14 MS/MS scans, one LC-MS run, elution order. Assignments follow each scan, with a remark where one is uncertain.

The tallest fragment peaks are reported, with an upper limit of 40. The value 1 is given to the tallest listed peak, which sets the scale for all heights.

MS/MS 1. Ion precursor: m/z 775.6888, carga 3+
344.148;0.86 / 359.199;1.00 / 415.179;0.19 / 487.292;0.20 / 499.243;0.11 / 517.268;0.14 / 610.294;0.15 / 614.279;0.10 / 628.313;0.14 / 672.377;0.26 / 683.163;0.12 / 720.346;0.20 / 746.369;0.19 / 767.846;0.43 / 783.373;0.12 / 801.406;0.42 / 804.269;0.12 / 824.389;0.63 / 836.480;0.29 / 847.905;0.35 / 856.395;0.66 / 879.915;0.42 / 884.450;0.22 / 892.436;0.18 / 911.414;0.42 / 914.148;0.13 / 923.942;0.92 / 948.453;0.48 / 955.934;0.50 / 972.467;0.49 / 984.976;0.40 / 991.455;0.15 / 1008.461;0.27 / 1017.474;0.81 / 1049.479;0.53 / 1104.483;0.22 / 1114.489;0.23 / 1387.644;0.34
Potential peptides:
1. VEDAAQLM(diox)DQMIM(ox)EGQKPDK: 0.25
2. VEDAAQLMDQM(diox)IM(ox)EGQKPDK: 0.15
Assignments for the leading candidate:
b3: 344.148
y3: 359.199
b4: 415.179
y4: 487.292
b6: 614.279
y6: 672.377
y7: 801.406
y14++: 856.395
y8-CH4SO: 884.450
y15-H2O++: 911.414
y16-CH4SO++: 923.942
y8: 948.453
y16++: 955.934
y17++: 991.455
y19-H2O++: 1104.483

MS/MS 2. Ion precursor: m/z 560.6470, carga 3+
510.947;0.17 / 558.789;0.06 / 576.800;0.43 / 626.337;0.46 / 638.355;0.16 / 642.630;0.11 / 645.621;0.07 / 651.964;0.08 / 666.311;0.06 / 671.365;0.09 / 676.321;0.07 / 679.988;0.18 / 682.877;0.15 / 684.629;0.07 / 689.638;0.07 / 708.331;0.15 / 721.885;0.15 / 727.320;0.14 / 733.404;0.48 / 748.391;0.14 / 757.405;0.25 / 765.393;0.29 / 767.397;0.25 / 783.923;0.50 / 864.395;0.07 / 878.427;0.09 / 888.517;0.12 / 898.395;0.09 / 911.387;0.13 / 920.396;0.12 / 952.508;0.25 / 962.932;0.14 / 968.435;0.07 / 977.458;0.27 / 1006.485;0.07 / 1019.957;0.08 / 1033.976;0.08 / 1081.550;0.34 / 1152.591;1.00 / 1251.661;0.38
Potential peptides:
1. ITTLVAEK(cam)ESYIQK: 0.75
Assignments:
y9++: 576.800
y10++: 626.337
y5: 638.355
y11++: 682.877
y12++: 733.404
y6: 767.397
y13++: 783.923
y7: 952.508
y8: 1081.550
y9: 1152.591
y10: 1251.661

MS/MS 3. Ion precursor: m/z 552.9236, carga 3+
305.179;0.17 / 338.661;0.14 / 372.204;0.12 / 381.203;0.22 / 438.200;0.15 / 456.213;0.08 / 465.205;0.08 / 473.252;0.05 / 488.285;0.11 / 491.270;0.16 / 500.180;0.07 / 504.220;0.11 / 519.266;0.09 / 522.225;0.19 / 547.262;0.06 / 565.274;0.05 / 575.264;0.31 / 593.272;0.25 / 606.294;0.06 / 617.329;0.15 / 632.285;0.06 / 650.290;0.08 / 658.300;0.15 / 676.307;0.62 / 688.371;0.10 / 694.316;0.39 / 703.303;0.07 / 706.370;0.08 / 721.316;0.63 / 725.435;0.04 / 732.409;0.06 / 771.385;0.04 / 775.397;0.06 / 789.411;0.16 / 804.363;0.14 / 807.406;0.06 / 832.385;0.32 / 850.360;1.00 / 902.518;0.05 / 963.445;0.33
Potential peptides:
1. HTPEGATLES(fo)DWSAK: 0.90
Formula: C71H105N19O27
Calculated mass: 1655.7427 Da
Precursor mass error: +3.8 ppm
Share of listed intensity explained: 67%
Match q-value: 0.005
Assignments:
y3: 305.179
b7-H2O++: 338.661
internal-PEGAT: 456.213
b4: 465.205
y4-H2O: 473.252
y4: 491.270
b5-H2O: 504.220
b5: 522.225
a6: 565.274
b6-H2O: 575.264
b6: 593.272
y5: 606.294
b7-H2O: 676.307
b7: 694.316
y6-H2O: 703.303
y6: 721.316
b8: 807.406
y7: 850.360
y8: 963.445

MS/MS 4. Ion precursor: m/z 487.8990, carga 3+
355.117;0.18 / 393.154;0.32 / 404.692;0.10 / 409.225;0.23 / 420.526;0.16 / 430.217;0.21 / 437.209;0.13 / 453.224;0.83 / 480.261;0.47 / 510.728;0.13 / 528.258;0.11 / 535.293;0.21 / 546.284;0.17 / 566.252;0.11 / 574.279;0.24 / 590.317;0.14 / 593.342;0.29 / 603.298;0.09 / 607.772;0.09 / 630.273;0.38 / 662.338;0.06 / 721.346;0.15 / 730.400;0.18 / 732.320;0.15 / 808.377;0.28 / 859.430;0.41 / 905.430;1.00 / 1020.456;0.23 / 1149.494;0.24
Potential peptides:
1. LAQEDPSFHFS(fo)R: 0.75
Assignments:
y6++: 404.692
y3: 437.209
y7++: 453.224
y8++: 510.728
y9-H2O++: 566.252
y4: 574.279
y10-H2O++: 630.273
y5: 721.346
y6: 808.377
y7: 905.430
y8: 1020.456
y9: 1149.494

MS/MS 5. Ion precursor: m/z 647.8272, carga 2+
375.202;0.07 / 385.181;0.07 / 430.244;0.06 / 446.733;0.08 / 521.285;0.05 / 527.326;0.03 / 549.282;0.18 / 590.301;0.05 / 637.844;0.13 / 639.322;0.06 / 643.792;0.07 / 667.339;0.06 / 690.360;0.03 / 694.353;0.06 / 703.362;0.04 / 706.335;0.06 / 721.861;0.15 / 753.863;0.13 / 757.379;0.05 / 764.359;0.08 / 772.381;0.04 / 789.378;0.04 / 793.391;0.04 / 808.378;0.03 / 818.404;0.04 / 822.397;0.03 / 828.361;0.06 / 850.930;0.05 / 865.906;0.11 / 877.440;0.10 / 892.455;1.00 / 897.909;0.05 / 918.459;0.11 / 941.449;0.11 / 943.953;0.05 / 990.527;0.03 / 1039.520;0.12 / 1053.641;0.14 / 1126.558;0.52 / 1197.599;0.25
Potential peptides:
1. PASFPQYVTER: 0.99
Formula: C59H87N15O18
Calculated mass: 1293.6354 Da
Precursor mass error: +3.5 ppm
Share of listed intensity explained: 50%
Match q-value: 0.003
Assignments:
b4-H2O: 385.181
y7++: 446.733
y10-H2O++: 590.301
precursor-NH3++: 639.322
y5: 667.339
y7: 892.455
y8: 1039.520
y9: 1126.558
y10: 1197.599

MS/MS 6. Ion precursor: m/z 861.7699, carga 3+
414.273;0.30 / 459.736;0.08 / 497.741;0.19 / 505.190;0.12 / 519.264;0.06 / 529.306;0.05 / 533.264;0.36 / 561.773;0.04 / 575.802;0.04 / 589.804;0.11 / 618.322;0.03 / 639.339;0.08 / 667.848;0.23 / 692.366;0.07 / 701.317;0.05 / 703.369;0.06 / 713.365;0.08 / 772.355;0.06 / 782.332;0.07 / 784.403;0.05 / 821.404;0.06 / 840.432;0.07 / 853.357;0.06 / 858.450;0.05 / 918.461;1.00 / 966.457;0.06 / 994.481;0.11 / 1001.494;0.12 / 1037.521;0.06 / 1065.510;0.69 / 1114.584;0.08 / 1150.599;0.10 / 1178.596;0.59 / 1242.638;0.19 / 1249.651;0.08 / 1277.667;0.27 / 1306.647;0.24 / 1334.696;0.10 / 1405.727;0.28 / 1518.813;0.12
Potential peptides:
1. LVAYHEAGH(ox)ALVGALM(ox)PEYDPVAK: 0.70
Assignments:
y4: 414.273
y8++: 459.736
b9++: 497.741
y5: 529.306
b10++: 533.264
b11++: 589.804
b12++: 639.339
b13++: 667.848
y6: 692.366
internal-PEYDPV: 701.317
b14++: 703.369
b6: 713.365
b7: 784.403
y7: 821.404
y8: 918.461
b9: 994.481
y9-CH4SO: 1001.494
a10: 1037.521
b10: 1065.510
y10-CH4SO: 1114.584
a11: 1150.599
b11: 1178.596
y12-CH4SO: 1242.638
b12: 1277.667
y12: 1306.647
b13: 1334.696
b14: 1405.727
b15: 1518.813

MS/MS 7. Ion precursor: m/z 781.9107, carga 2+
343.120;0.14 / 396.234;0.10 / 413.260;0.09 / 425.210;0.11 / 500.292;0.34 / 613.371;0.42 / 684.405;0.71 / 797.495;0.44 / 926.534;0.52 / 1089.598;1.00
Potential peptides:
1. LSDSAYEIALSH(ox)IK: 0.35
Assignments:
y3: 413.260
y4: 500.292
y5: 613.371
y6: 684.405
y7: 797.495
y8: 926.534
y9: 1089.598

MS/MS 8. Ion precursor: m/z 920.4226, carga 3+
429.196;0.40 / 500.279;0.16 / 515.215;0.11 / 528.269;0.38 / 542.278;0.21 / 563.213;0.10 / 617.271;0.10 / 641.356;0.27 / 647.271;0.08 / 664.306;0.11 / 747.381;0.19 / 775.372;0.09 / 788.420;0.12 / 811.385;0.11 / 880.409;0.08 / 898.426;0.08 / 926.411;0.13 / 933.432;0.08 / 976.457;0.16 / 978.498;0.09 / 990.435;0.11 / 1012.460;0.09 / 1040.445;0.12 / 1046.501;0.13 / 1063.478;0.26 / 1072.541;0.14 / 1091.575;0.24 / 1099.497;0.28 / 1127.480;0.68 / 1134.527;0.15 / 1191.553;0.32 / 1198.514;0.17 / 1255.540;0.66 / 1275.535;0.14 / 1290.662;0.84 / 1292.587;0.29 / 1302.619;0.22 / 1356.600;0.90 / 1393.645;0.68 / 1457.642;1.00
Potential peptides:
1. VAEEVIFGDENVTTGASNDFM(ox)QVS(fo)R: 0.85
Formula: C116H179N31O45S
Calculated mass: 2758.2392 Da
Precursor mass error: +2.5 ppm
Share of listed intensity explained: 66%
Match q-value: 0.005
Assignments:
b4: 429.196
b5: 528.269
b6: 641.356
y5-NH3: 647.271
y5: 664.306
y6-CH4SO: 747.381
b7: 788.420
y6: 811.385
y7: 926.411
y8: 1040.445
y9-CH4SO: 1063.478
y9: 1127.480
y10-CH4SO: 1134.527
y10: 1198.514
y11: 1255.540
y12-CH4SO: 1292.587
b12: 1302.619
y12: 1356.600
y13-CH4SO: 1393.645
y13: 1457.642

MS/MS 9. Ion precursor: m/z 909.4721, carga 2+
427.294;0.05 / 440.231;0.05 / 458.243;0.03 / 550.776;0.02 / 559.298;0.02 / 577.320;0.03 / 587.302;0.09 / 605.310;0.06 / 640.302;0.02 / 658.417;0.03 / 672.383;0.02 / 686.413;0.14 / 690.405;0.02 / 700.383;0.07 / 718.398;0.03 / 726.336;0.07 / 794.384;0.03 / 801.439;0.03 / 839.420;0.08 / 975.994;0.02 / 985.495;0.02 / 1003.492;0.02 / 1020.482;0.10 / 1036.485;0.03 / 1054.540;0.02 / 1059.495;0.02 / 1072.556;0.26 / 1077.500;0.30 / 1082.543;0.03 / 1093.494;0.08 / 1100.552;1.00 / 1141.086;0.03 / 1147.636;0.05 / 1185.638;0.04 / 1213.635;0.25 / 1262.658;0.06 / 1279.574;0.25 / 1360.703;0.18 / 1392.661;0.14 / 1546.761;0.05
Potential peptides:
1. GLTWFIPSDDPTLIS(fo)K: 0.25
2. GLTWFIPSDDPT(fo)LISK: 0.10
Assignments for the leading candidate:
b4-H2O: 440.231
b4: 458.243
y10++: 550.776
a5: 577.320
b5-H2O: 587.302
b5: 605.310
y6: 686.413
a6: 690.405
b6-H2O: 700.383
b6: 718.398
y7: 801.439
y9-H2O: 985.495
y9: 1003.492
y10-H2O: 1082.543
y10: 1100.552
y11: 1213.635
y12: 1360.703
y13: 1546.761

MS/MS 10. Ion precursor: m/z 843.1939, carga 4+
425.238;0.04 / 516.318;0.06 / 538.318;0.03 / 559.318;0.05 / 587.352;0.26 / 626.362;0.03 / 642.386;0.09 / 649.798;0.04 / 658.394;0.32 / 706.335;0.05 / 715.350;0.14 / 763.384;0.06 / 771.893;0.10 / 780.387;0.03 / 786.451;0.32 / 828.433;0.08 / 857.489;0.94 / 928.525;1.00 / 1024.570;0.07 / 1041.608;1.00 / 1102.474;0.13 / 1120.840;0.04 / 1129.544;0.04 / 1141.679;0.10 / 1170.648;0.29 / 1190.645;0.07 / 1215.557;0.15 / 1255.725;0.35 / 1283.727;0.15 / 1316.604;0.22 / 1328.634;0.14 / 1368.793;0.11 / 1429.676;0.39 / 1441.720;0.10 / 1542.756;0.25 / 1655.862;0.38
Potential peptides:
1. TISDDSSGNKPDVILIGTGSELEIAAQAAEVLR: 0.90
Formula: C143H241N39O54
Calculated mass: 3368.7311 Da
Precursor mass error: +4.6 ppm
Share of listed intensity explained: 82%
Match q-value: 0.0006
Assignments:
internal-PDVI: 425.238
y4: 516.318
y5: 587.352
y12++: 642.386
b13-H2O++: 649.798
y6: 658.394
b14-H2O++: 706.335
b14++: 715.350
b15-NH3++: 763.384
b15++: 771.893
y7: 786.451
b16++: 828.433
y8: 857.489
y9: 928.525
y10-NH3: 1024.570
y10: 1041.608
y11: 1170.648
y12: 1283.727
b13: 1316.604
b14: 1429.676
b15: 1542.756
b16: 1655.862

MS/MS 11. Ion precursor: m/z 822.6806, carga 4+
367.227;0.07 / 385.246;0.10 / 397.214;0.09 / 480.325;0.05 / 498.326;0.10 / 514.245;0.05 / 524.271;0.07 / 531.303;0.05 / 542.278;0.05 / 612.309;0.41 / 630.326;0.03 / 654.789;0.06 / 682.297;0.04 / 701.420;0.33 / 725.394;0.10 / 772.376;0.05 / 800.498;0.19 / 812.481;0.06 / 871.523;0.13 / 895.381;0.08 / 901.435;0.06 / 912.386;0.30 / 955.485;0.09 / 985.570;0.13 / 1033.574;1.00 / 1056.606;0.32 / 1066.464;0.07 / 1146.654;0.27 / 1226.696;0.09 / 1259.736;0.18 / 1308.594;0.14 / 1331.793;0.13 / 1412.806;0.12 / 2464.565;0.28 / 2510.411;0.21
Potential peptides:
1. GHPENFETPGIEVTTGPLGQGIANAVGLALAEK: 0.90
Formula: C145H231N39O48
Calculated mass: 3286.6834 Da
Precursor mass error: +3.0 ppm
Share of listed intensity explained: 34%
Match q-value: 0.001
Assignments:
y5: 531.303
b12++: 654.789
b6: 682.297
y7: 701.420
y8: 800.498
y9: 871.523
b8: 912.386
y10: 985.570
y11: 1056.606
b10: 1066.464
y13: 1226.696
b12: 1308.594

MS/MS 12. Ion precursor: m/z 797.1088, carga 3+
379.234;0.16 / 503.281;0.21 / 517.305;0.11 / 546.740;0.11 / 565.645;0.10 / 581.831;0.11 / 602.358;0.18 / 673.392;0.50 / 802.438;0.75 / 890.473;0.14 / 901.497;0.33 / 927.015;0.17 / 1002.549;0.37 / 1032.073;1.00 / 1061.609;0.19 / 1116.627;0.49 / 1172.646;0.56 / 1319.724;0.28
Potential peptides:
1. SAPAPLLYKEFGITVEAVVDAAK: 0.90
Formula: C111H177N25O33
Calculated mass: 2388.2941 Da
Precursor mass error: +4.4 ppm
Share of listed intensity explained: 78%
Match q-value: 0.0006
Assignments:
internal-PAPL: 379.234
y5: 503.281
y6: 602.358
y7: 673.392
y8: 802.438
y9: 901.497
y17++: 927.015
y10: 1002.549
y19++: 1032.073
y12: 1172.646
y13: 1319.724

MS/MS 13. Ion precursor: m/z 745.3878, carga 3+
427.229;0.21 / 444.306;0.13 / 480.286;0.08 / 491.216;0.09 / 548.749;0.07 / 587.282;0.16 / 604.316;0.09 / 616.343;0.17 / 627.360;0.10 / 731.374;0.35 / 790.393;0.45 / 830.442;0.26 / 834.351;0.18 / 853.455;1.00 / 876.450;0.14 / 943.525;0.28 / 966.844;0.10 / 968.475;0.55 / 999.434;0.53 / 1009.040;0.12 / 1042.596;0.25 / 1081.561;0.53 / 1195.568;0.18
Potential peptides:
1. AFSTLEGIGYILDPEFSFVK via the M+1 peak: 0.90
Formula: C107H157N21O31
Calculated mass: 2232.1354 Da
Share of listed intensity explained: 43%
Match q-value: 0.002
Assignments:
y7++: 427.229
y4: 480.286
y5: 627.360
y7: 853.455
b9: 876.450
y8: 968.475
y9: 1081.561

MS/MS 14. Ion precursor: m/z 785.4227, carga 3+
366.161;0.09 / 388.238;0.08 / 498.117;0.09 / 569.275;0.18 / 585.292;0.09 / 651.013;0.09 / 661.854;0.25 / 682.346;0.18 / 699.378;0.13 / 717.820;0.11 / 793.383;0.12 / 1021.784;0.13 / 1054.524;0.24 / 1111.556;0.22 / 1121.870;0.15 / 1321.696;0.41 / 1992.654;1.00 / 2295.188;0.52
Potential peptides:
1. IDSVITSFGLPLGPFQLGDLAGH: 0.60
Assignments:
y6: 569.275
y7: 682.346
y8-NH3: 793.383
y10: 1054.524
y11: 1111.556
y13: 1321.696

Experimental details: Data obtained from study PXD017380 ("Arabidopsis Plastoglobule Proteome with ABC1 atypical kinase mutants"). The sample comes from Arabidopsis thaliana. The study asks how loss of ABC1 atypical kinases changes the protein composition of chloroplast plastoglobules and thylakoids in Arabidopsis. Wild type and null mutants abc1k1, abc1k3 and abc1k6 were grown on soil, and plastoglobule and thylakoid proteins were separated on two gels (biological replicates). Each lane was cut into gel slices and analysed by label-free LC-MS/MS. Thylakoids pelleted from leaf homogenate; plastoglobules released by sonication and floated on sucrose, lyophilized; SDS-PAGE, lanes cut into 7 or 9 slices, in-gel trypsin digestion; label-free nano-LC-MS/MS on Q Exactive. Conditions of this sample: strain: Col-0; time: 2.5 weeks growth; medium: soil, 16 hour photoperiod. Digestion protease: trypsin. The experiment used Q Exactive as its mass spectrometer.